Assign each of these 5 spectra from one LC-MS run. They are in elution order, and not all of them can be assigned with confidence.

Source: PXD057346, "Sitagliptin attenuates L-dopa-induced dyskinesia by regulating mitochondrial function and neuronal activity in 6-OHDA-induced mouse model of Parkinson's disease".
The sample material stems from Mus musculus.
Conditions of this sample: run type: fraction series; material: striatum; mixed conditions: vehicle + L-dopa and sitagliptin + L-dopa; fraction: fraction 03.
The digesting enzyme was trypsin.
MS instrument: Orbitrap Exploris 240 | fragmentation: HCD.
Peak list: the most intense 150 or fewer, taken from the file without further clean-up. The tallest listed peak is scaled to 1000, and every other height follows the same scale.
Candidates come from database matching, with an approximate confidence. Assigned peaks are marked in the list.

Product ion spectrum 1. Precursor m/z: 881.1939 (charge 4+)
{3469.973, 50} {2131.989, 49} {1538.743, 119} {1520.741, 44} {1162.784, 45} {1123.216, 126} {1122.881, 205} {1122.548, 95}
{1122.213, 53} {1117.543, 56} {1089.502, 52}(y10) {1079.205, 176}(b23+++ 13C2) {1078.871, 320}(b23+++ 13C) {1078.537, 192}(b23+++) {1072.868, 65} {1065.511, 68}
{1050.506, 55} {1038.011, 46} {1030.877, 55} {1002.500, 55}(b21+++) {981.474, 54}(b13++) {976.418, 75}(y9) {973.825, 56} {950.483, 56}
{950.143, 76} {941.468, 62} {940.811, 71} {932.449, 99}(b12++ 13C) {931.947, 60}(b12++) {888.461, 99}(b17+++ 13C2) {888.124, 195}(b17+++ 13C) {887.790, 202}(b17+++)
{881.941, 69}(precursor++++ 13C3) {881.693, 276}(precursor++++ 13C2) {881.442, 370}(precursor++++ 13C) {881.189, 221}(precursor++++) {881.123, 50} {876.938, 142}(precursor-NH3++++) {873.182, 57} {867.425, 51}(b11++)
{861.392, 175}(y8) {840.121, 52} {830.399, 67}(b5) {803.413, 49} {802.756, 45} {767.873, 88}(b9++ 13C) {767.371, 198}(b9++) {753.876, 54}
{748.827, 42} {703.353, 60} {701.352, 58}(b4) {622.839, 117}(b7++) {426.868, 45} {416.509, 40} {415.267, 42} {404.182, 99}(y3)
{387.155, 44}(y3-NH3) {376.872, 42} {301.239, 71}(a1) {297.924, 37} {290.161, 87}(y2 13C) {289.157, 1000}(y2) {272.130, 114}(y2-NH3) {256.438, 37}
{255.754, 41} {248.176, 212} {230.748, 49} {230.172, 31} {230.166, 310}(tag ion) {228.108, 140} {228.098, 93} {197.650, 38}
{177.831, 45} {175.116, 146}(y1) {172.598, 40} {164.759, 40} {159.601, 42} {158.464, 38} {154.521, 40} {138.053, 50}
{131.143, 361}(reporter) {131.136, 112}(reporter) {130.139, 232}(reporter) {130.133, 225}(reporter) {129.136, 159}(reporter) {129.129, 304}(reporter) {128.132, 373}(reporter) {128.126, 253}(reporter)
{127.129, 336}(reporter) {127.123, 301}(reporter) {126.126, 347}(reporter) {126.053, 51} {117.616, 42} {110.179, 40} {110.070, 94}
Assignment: (tmt)-VENEEGK(tmt)C(cam)EVTEVNK(tmt)LDGEASIN(deam)NR 90%
PTMs: a TMT 6/10/11-plex tag on the N-terminus, a TMT 6/10/11-plex tag on K7, carbamidomethylation on C8, a TMT 6/10/11-plex tag on K15 and deamidation on N23; Source protein: Activator of 90 kDa heat shock protein ATPase homolog 1 (Ahsa1, Q8BK64); Location: 49-73; Residues the ladder does not order: V1-E4, G6-K7, C8-E9, V10-T11, N14-K15, G18-S21

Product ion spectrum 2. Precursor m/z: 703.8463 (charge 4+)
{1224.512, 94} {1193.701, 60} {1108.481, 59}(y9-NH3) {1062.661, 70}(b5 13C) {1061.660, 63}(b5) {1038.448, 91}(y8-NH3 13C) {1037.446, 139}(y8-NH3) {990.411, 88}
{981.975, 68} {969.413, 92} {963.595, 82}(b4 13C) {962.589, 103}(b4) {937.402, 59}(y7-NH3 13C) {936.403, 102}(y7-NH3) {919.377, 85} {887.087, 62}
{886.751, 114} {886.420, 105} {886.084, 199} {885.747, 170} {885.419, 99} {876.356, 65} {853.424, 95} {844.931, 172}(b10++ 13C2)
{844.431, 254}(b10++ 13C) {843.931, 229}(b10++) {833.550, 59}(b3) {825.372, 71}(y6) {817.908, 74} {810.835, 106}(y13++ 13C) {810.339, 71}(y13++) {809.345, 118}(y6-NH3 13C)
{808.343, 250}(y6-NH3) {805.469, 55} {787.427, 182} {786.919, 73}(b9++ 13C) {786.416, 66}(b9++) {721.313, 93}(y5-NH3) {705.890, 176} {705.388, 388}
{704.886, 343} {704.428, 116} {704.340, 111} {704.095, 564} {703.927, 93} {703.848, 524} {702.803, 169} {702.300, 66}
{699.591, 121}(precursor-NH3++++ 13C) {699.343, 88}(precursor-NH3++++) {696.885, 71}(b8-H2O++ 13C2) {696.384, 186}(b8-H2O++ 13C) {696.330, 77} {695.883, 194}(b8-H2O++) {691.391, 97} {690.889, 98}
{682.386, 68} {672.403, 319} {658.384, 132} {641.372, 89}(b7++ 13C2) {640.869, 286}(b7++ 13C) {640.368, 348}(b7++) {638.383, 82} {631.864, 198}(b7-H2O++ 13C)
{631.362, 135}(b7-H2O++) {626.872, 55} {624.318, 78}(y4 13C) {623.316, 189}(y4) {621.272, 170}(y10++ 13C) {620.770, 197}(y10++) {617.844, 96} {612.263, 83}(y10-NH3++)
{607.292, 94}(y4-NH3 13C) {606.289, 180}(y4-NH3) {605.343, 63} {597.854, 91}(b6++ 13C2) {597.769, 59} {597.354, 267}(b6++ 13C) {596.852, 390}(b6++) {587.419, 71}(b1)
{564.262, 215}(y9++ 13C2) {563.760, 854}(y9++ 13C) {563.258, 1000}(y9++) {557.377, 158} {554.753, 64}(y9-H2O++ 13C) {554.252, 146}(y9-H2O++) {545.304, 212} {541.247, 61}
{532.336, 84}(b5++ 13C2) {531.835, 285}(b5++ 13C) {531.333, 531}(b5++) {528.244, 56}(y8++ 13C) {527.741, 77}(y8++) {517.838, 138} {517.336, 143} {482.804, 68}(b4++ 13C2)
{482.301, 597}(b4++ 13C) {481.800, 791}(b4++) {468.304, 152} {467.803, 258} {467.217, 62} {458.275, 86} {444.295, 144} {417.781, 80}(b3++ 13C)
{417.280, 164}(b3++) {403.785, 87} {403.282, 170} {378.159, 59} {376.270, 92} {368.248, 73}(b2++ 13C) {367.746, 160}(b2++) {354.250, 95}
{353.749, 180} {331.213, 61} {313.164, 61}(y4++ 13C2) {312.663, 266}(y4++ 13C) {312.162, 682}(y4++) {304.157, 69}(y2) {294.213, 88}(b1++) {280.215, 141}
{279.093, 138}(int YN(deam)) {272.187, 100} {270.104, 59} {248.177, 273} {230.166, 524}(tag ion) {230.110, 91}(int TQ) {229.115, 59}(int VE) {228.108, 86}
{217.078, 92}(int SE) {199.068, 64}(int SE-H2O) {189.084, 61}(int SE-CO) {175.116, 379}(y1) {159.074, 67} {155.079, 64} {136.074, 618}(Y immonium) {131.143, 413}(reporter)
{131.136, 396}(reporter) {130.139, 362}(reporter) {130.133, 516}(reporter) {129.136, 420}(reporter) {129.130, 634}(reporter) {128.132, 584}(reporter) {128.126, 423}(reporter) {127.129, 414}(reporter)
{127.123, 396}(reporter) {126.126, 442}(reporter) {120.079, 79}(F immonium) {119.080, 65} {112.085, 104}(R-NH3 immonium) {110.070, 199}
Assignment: (tmt)-K(tmt)FVEVMSEYN(deam)ATQSDYRER as its M+1 isotope 90%
PTMs: a TMT 6/10/11-plex tag on the N-terminus, a TMT 6/10/11-plex tag on K1 and deamidation on N10; Source protein: Syntaxin-1A (Stx1a, O35526); Location: 126-144; Residues the ladder does not order: E8-Y9, T12-Q13, S14-D15, Y16-R17

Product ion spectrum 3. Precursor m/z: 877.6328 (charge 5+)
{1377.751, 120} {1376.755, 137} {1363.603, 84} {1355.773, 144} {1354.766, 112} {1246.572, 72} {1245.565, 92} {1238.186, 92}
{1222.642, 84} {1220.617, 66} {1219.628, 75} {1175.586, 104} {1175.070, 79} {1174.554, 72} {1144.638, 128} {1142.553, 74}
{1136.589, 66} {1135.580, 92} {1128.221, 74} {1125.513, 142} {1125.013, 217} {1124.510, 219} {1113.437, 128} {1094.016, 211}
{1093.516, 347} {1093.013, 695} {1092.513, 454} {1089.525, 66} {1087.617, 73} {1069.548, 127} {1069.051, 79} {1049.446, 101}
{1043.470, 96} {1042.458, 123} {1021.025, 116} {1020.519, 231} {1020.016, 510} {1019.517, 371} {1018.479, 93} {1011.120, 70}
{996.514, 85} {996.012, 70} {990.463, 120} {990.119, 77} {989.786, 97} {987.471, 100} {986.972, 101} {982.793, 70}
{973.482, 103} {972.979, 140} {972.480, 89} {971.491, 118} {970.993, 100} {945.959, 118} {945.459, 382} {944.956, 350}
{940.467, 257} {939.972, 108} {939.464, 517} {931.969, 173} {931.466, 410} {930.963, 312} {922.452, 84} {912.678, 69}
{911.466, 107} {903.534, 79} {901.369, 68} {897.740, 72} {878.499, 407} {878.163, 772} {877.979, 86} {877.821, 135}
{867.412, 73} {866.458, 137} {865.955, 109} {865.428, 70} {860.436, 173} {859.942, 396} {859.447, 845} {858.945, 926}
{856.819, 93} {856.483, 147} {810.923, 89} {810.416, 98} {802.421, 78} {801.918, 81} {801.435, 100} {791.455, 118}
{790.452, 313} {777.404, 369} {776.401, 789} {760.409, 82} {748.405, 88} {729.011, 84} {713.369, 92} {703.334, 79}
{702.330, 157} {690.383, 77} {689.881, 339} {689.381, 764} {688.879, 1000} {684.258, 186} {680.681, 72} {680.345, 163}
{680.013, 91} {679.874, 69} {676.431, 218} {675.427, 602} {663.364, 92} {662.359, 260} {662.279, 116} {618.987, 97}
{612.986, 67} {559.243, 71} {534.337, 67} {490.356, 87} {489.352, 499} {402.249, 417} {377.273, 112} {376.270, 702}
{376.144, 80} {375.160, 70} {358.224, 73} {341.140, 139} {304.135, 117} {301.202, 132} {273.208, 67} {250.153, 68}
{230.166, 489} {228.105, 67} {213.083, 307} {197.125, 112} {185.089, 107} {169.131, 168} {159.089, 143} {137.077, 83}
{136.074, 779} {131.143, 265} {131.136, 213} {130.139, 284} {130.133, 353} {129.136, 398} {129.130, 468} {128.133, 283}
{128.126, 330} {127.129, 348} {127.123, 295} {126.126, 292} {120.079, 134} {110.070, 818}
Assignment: unidentified

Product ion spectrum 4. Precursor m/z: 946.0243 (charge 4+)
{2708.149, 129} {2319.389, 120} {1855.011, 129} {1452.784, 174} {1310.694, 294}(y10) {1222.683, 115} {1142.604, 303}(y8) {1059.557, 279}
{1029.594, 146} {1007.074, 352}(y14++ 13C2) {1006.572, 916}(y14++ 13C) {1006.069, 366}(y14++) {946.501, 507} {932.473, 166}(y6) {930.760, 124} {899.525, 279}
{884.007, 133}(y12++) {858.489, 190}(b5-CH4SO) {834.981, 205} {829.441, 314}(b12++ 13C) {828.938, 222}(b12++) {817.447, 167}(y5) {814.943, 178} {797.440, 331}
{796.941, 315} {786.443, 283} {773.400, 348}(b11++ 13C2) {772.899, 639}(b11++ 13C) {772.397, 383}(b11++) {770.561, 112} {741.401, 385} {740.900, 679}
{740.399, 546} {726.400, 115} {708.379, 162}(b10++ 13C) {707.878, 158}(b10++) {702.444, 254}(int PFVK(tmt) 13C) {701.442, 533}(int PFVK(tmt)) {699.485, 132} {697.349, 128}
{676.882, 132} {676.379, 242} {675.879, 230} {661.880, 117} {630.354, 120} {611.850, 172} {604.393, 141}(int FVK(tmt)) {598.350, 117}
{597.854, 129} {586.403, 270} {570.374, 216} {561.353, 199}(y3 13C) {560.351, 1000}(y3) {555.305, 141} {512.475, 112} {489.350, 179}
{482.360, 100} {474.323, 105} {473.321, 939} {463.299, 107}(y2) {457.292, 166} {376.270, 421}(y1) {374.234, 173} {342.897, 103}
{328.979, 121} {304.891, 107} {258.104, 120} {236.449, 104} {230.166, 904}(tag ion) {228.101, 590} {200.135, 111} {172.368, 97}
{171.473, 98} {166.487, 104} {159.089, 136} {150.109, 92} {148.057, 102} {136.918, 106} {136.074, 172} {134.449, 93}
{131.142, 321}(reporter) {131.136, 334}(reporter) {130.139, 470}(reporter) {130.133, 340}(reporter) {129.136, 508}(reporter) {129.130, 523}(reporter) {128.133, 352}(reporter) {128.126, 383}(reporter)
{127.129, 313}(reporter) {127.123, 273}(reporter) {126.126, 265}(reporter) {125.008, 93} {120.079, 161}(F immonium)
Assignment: (tmt)-LREFM(ox)PPGLQELIPFVK(tmt)PAPIDQEPSK(tmt) as its M+1 isotope 90%
PTMs: a TMT 6/10/11-plex tag on the N-terminus, oxidation on M5, a TMT 6/10/11-plex tag on K17 and a TMT 6/10/11-plex tag on K27; Source protein: Serine--tRNA ligase, cytoplasmic (Sars1, P26638); Location: 456-482; Residues the ladder does not order: L1-Q10, P14-F15, V16-K17, P18-A19, P20-I21, Q23-E24

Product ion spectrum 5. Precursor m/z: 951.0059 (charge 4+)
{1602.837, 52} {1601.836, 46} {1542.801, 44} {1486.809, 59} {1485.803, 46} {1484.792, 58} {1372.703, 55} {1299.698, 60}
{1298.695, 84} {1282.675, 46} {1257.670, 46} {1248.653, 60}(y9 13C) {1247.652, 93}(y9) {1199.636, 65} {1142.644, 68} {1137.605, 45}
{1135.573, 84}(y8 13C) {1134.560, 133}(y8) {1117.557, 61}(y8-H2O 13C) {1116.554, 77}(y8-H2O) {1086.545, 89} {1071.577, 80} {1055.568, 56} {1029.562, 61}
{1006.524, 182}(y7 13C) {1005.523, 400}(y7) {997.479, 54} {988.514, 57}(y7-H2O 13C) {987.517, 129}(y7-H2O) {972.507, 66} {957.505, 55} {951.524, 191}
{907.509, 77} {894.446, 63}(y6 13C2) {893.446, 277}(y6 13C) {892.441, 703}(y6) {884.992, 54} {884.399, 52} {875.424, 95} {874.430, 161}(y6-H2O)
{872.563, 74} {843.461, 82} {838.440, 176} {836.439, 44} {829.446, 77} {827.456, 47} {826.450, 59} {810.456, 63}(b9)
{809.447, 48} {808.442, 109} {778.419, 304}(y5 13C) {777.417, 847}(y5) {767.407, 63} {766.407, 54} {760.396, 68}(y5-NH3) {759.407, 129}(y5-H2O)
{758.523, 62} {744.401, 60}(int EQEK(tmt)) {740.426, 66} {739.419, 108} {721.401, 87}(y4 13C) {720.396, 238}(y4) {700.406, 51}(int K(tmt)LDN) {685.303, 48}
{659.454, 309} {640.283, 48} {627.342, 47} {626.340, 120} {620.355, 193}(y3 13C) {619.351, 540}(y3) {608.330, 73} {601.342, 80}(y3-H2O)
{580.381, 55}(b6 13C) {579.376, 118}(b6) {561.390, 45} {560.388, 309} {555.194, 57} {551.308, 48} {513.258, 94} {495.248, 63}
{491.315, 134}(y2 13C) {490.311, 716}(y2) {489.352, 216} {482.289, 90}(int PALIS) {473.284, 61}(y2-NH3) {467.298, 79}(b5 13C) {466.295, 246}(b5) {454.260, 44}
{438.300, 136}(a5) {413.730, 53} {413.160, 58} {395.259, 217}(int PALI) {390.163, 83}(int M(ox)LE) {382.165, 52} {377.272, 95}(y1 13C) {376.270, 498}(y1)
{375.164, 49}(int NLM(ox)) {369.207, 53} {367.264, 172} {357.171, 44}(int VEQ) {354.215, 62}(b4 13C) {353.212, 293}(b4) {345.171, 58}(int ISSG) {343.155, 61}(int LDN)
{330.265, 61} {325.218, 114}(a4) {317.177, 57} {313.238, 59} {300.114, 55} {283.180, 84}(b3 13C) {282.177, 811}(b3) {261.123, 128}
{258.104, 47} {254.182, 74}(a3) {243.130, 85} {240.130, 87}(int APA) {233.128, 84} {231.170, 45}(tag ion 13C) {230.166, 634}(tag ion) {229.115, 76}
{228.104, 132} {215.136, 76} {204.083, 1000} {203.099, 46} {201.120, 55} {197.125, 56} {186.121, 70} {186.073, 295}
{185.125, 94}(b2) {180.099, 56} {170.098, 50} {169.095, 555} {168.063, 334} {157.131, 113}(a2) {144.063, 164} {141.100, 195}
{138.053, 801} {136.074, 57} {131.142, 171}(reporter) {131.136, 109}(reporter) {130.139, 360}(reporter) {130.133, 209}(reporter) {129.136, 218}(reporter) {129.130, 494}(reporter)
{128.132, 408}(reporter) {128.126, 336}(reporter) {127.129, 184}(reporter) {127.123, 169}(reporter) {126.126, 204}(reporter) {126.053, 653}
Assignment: IAPALISSGISVVEQEK(tmt)LDNLM(ox)LELDGTENK(tmt) 90%
PTMs: a TMT 6/10/11-plex tag on K17, oxidation on M22 and a TMT 6/10/11-plex tag on K31; Source protein: Gamma-enolase (Eno2, P17183); Location: 73-103; Residues the ladder does not order: I1-A2, S7-G9, I10-M22